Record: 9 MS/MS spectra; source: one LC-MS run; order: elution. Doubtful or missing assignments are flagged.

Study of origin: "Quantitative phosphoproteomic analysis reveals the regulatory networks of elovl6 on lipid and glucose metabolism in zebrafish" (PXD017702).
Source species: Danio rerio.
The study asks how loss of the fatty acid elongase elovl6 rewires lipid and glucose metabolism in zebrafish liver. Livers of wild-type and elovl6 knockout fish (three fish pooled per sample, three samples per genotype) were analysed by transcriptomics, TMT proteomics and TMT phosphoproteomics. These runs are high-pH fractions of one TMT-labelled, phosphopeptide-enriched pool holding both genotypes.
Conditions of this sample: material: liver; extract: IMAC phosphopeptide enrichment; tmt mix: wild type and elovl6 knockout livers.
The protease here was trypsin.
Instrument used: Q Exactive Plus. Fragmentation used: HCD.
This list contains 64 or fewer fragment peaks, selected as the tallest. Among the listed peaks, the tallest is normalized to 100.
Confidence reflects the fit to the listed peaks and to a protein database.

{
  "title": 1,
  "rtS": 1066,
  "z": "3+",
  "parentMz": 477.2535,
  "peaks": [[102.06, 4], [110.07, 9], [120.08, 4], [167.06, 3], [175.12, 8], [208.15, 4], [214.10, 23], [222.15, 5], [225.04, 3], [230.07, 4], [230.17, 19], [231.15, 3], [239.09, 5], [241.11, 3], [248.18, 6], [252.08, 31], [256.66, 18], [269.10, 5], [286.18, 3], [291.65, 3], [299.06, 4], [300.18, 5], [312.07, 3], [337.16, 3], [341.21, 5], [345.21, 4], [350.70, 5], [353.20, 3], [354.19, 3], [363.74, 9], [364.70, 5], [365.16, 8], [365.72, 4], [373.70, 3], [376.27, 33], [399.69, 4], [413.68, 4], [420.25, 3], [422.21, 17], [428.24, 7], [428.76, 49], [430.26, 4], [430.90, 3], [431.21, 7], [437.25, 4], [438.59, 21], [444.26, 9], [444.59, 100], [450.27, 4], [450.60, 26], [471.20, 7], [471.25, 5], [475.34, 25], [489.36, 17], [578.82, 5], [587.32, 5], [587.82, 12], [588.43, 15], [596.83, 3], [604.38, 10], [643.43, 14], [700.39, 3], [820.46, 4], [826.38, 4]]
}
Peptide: (tmt)-RGS(ph)SEDLK(tmt)
Conf.: secure
Also possible: none in contention
Peak assignments: 376.27 -> y1+ +K(tmt); 489.36 -> y2+ +L; 604.38 -> y3+ +D; 820.46 -> y5+ +SE; 222.15 -> b2++ +(tmt)-RG; 413.68 -> b5++ +S(ph)SE; 471.20 -> b6++ +D; 256.66 -> b3-H3PO4++; 300.18 -> b4-H3PO4++; 364.70 -> b5-H3PO4++; 422.21 -> b6-H3PO4++; 444.59 -> prec-H3PO4+++; 471.25 -> prec-H2O+++; 102.06 -> Imm-E; 230.17 -> whole tag

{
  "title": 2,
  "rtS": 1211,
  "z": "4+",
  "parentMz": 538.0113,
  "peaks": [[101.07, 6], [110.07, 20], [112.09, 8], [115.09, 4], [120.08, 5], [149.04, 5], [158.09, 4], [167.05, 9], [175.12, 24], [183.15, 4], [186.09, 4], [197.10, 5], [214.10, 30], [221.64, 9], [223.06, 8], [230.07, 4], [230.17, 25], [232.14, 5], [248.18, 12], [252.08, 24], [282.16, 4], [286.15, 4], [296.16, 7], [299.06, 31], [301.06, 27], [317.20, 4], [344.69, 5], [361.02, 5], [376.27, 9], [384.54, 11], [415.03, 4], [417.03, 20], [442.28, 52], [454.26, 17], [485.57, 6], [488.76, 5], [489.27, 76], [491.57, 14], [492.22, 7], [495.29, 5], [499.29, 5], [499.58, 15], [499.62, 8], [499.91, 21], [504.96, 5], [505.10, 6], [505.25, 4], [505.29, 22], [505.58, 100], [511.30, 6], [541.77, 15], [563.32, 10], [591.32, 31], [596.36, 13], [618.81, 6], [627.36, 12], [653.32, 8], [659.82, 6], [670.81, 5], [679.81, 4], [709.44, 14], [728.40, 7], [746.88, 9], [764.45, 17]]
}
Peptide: (tmt)-SHHPPPMS(ph)PGSTGQPLGR
Conf.: secure
Also possible: none in contention
Peak assignments: 175.12 -> y1+ +R; 232.14 -> y2+ +G; 442.28 -> y4+ +PL; 221.64 -> y4++; 627.36 -> y6+ +GQ; 728.40 -> y7+ +T; 317.20 -> b1+ +(tmt)-S; 454.26 -> b2+ +H; 591.32 -> b3+ +H; 296.16 -> b3++; 344.69 -> b4++ +P; 158.09 -> y1-NH3+; 541.77 -> b8-H3PO4++; 618.81 -> b10-H3PO4++; 563.32 -> a3+; 101.07 -> Imm-Q; 110.07 -> Imm-H; 112.09 -> Imm-R-NH3; 230.17 -> whole tag

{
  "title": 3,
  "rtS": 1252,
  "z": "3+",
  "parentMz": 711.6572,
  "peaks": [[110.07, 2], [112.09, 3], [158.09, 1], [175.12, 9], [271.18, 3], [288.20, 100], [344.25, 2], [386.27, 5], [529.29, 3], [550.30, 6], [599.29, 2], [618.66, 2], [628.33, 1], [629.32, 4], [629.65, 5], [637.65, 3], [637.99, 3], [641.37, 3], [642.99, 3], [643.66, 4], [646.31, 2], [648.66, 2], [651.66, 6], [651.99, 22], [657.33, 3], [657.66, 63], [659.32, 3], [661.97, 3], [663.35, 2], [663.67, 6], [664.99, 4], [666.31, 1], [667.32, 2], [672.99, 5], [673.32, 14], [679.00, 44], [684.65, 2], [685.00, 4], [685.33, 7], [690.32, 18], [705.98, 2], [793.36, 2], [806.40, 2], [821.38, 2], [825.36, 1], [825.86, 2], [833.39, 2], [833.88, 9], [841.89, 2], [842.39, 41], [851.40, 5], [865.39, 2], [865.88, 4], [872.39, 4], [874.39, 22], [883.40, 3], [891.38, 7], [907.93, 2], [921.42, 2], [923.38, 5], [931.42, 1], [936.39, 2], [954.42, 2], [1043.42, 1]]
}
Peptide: (tmt)-RWS(ph)TSGGRPEM(ox)C(cam)DLR
Conf.: uncertain
Also possible: (tmt)-RWSTS(ph)GGRPEM(ox)C(cam)DLR (outside chance); (tmt)-RWST(ph)SGGRPEM(ox)C(cam)DLR (outside chance)
Peak assignments, assuming the first: 175.12 -> y1+ +R; 288.20 -> y2+ +L; 936.39 -> y7+; 386.27 -> b1+ +(tmt)-R; 599.29 -> b8++; 923.38 -> b13++; 158.09 -> y1-NH3+; 271.18 -> y2-NH3+; 872.39 -> y7-CH4SO+; 825.36 -> y14-H3PO4++; 641.37 -> b3-H3PO4+; 550.30 -> b8-H3PO4++; 663.35 -> b10-H3PO4++; 874.39 -> b13-H3PO4++; 679.00 -> prec-H3PO4+++; 690.32 -> prec-CH4SO+++; 705.98 -> prec-NH3+++; 112.09 -> Imm-R-NH3; 825.86 -> y14-H3PO4++ isotope

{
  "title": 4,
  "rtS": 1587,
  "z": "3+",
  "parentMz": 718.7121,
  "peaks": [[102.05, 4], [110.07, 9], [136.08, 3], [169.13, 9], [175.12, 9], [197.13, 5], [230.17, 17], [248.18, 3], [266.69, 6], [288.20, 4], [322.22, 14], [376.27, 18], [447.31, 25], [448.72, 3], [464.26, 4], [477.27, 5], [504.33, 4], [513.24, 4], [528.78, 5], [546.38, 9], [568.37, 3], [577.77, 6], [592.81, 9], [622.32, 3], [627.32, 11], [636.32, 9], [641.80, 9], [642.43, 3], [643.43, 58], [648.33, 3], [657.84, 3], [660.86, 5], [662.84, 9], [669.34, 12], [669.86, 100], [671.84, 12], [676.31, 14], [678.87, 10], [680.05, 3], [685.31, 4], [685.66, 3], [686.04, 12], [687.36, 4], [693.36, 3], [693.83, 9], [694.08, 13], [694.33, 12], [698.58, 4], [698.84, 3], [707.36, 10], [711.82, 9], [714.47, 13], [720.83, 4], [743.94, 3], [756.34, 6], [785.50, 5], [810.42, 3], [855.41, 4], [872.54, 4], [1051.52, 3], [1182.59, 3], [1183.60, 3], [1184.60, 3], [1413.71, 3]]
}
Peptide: (tmt)-RLS(ph)TEEEQSAAPVAK(tmt)
Conf.: favoured
Also possible: (tmt)-RLST(ph)EEEQSAAPVAK(tmt) (outside chance)
Peak assignments, assuming the first: 376.27 -> y1+ +K(tmt); 447.31 -> y2+ +A; 546.38 -> y3+ +V; 643.43 -> y4+ +P; 322.22 -> y4++; 714.47 -> y5+ +A; 785.50 -> y6+ +A; 872.54 -> y7+ +S; 448.72 -> b5++; 513.24 -> b6++ +E; 577.77 -> b7++ +E; 641.80 -> b8++ +Q; 685.31 -> b9++ +S; 720.83 -> b10++ +A; 756.34 -> b11++ +A; 568.37 -> b3-H3PO4+; 464.26 -> b6-H3PO4++; 528.78 -> b7-H3PO4++; 1184.60 -> b8-H3PO4+; 592.81 -> b8-H3PO4++; 636.32 -> b9-H3PO4++; 676.31 -> b9-H2O++; 671.84 -> b10-H3PO4++; 711.82 -> b10-H2O++; 1413.71 -> b11-H3PO4+; 707.36 -> b11-H3PO4++; 169.13 -> internal PV-CO; 197.13 -> internal PV; 102.05 -> Imm-E; 230.17 -> whole tag

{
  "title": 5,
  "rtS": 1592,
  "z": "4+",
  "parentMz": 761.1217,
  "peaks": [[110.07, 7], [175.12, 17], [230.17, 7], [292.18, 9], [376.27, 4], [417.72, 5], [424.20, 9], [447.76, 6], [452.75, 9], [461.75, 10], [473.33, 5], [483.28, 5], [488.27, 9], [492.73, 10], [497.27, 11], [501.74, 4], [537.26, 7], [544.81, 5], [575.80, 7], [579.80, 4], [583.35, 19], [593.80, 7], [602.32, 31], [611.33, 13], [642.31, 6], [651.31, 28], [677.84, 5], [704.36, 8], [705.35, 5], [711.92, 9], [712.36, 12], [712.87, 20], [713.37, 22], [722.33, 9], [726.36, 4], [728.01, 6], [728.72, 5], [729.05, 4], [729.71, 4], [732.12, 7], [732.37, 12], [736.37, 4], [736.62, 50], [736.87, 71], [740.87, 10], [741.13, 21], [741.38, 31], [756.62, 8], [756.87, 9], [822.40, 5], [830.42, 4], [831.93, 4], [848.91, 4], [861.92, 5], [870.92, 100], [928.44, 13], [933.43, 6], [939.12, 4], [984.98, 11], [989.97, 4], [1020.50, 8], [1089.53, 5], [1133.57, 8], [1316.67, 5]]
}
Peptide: (tmt)-RQS(ph)PSHAIDPYAQMPGTPRPSPGER
Conf.: secure
Also possible: none in contention
Peak assignments: 175.12 -> y1+ +R; 642.31 -> y6+; 575.80 -> y11++; 705.35 -> y13++ +QM; 740.87 -> y14++ +A; 822.40 -> y15++ +Y; 870.92 -> y16++ +P; 928.44 -> y17++ +D; 984.98 -> y18++ +I; 1020.50 -> y19++ +A; 726.36 -> y20+++ +H; 501.74 -> b6++; 537.26 -> b7++ +A; 593.80 -> b8++ +I; 651.31 -> b9++ +D; 1133.57 -> y11-NH3+; 861.92 -> y16-H2O++; 583.35 -> b3-H3PO4+; 292.18 -> b3-H3PO4++; 424.20 -> b5-H2O++; 452.75 -> b6-H3PO4++; 492.73 -> b6-H2O++; 488.27 -> b7-H3PO4++; 544.81 -> b8-H3PO4++; 602.32 -> b9-H3PO4++; 831.93 -> b13-H3PO4++; 736.62 -> prec-H3PO4++++; 756.62 -> prec-H2O++++; 756.87 -> prec-NH3++++; 110.07 -> Imm-H; 230.17 -> whole tag; 736.87 -> prec-H3PO4++++ isotope

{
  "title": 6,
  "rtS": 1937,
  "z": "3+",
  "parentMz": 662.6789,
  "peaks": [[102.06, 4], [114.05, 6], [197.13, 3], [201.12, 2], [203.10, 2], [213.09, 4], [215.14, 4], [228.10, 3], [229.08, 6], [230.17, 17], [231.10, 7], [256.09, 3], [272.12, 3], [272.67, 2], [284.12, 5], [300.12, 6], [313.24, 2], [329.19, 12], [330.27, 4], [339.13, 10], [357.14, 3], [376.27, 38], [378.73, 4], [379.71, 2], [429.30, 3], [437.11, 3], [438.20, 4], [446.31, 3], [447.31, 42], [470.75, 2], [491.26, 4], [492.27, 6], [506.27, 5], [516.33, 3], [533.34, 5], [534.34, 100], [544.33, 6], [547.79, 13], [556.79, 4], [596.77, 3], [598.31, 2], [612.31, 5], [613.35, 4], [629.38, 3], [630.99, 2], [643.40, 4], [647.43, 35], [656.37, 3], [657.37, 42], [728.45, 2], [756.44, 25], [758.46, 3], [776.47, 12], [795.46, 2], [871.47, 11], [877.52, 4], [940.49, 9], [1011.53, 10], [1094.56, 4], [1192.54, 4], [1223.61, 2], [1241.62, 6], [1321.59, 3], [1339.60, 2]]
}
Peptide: (ac)-ADAK(tmt)VDS(ph)ATEISAK(tmt)
Conf.: secure
Also possible: none in contention
Peak assignments: 376.27 -> y1+ +K(tmt); 447.31 -> y2+ +A; 534.34 -> y3+ +S; 647.43 -> y4+ +I; 776.47 -> y5+ +E; 877.52 -> y6+ +T; 114.05 -> b1+ +(ac)-A; 229.08 -> b2+ +D; 300.12 -> b3+ +A; 657.37 -> b4+ +K(tmt); 329.19 -> b4++; 756.44 -> b5+ +V; 378.73 -> b5++; 871.47 -> b6+ +D; 1339.60 -> b10+; 429.30 -> y2-H2O+; 516.33 -> y3-H2O+; 758.46 -> y5-H2O+; 940.49 -> b7-H3PO4+; 470.75 -> b7-H3PO4++; 1011.53 -> b8-H3PO4+; 506.27 -> b8-H3PO4++; 1192.54 -> b9-H2O+; 556.79 -> b9-H3PO4++; 596.77 -> b9-H2O++; 1241.62 -> b10-H3PO4+; 1321.59 -> b10-H2O+; 272.12 -> a3+; 629.38 -> a4+; 728.45 -> a5+; 201.12 -> internal IS; 203.10 -> internal TE-CO; 213.09 -> internal TE-H2O; 231.10 -> internal TE; 544.33 -> internal DAK(tmt); 643.40 -> internal DAK(tmt)V; 102.06 -> Imm-E; 230.17 -> whole tag

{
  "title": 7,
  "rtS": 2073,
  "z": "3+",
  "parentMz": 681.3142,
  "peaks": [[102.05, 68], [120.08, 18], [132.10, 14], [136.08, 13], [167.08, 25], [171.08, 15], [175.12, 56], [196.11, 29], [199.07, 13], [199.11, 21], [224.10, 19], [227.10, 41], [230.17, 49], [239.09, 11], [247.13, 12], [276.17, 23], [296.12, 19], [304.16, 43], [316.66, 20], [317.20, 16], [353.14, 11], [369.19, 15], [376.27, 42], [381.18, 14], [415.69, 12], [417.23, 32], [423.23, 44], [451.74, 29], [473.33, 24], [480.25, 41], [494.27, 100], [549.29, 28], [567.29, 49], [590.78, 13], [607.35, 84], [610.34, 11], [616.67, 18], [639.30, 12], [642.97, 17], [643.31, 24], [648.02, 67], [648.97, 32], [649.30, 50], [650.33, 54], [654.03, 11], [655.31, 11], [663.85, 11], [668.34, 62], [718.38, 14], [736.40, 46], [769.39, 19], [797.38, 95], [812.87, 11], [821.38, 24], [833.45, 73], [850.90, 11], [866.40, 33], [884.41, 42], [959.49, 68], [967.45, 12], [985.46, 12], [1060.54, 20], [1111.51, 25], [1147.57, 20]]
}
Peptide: (tmt)-SYSTESTGS(ph)PEIAFTR
Conf.: secure
Also possible: none in contention
Peak assignments: 175.12 -> y1+ +R; 276.17 -> y2+ +T; 423.23 -> y3+ +F; 494.27 -> y4+ +A; 607.35 -> y5+ +I; 736.40 -> y6+ +E; 833.45 -> y7+ +P; 417.23 -> y7++; 317.20 -> b1+ +(tmt)-S; 567.29 -> b3+ +YS; 668.34 -> b4+ +T; 797.38 -> b5+ +E; 884.41 -> b6+ +S; 985.46 -> b7+ +T; 718.38 -> y6-H2O+; 451.74 -> y8-H3PO4++; 959.49 -> y9-H3PO4+; 480.25 -> y9-H3PO4++; 1060.54 -> y10-H3PO4+; 1147.57 -> y11-H3PO4+; 549.29 -> b3-H2O+; 650.33 -> b4-H2O+; 866.40 -> b6-H2O+; 967.45 -> b7-H2O+; 1111.51 -> b9-H3PO4+; 769.39 -> a5+; 199.11 -> internal PE-CO; 227.10 -> internal PE; 102.05 -> Imm-E; 120.08 -> Imm-F; 136.08 -> Imm-Y; 230.17 -> whole tag

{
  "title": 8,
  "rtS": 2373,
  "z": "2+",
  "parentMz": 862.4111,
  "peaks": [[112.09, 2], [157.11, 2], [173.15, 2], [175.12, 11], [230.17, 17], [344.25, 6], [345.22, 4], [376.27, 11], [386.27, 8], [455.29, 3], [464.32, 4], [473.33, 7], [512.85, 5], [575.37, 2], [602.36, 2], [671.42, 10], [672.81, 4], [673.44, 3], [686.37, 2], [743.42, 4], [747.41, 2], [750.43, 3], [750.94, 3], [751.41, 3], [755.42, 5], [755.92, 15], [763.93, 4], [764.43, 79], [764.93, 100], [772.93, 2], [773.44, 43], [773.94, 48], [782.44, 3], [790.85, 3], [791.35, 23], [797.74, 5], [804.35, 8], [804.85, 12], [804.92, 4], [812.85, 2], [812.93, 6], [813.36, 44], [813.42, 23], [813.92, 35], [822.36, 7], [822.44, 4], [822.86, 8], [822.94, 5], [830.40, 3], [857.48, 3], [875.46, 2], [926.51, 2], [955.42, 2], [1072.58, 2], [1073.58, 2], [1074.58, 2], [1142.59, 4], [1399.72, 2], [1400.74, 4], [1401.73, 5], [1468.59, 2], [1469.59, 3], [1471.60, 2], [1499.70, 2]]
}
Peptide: (tmt)-RS(ph)FS(ph)ADNLVGIR
Conf.: probable
Also possible: none in contention
Peak assignments: 175.12 -> y1+ +R; 345.22 -> y3+ +GI; 671.42 -> y6+ +NLV; 857.48 -> y8+ +AD; 386.27 -> b1+ +(tmt)-R; 157.11 -> y1-H2O+; 926.51 -> y9-H3PO4+; 1073.58 -> y10-H3PO4+; 455.29 -> b2-H3PO4+; 602.36 -> b3-H3PO4+; 955.42 -> b6-H3PO4+; 813.42 -> prec-H3PO4++; 112.09 -> Imm-R-NH3; 230.17 -> whole tag; 813.92 -> prec-H3PO4++ isotope; 1074.58 -> y10-H3PO4+ isotope

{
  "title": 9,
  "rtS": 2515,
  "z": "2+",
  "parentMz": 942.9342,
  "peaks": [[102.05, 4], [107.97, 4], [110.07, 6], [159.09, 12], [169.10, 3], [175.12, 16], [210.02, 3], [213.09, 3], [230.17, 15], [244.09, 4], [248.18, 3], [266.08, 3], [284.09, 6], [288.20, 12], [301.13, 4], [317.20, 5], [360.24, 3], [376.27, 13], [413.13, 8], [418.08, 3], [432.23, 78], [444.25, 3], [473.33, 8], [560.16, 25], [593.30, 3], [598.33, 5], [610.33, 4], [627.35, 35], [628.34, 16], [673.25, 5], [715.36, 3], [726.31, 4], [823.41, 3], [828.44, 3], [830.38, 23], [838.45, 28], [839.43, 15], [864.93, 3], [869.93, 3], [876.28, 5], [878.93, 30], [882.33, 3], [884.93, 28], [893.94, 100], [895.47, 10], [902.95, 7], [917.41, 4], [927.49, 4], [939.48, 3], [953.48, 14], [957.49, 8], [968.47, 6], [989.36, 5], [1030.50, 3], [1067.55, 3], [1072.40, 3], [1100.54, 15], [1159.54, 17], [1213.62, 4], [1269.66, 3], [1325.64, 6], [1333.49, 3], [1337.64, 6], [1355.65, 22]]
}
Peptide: (tmt)-SDPWDSLEPSSS(ph)IR
Conf.: uncertain
Also possible: (tmt)-SDPWDSLEPSS(ph)SIR (outside chance); (tmt)-SDPWDSLEPS(ph)SSIR (outside chance)
Peak assignments, assuming the first: 175.12 -> y1+ +R; 288.20 -> y2+ +I; 726.31 -> y6+; 317.20 -> b1+ +(tmt)-S; 432.23 -> b2+ +D; 715.36 -> b4+ +PW; 830.38 -> b5+ +D; 917.41 -> b6+ +S; 1030.50 -> b7+ +L; 1159.54 -> b8+ +E; 444.25 -> y4-H3PO4+; 628.34 -> y6-H3PO4+; 957.49 -> y9-H3PO4+; 1355.65 -> y12-H3PO4+; 893.94 -> prec-H3PO4++; 213.09 -> internal DP; 102.05 -> Imm-E; 159.09 -> Imm-W; 230.17 -> whole tag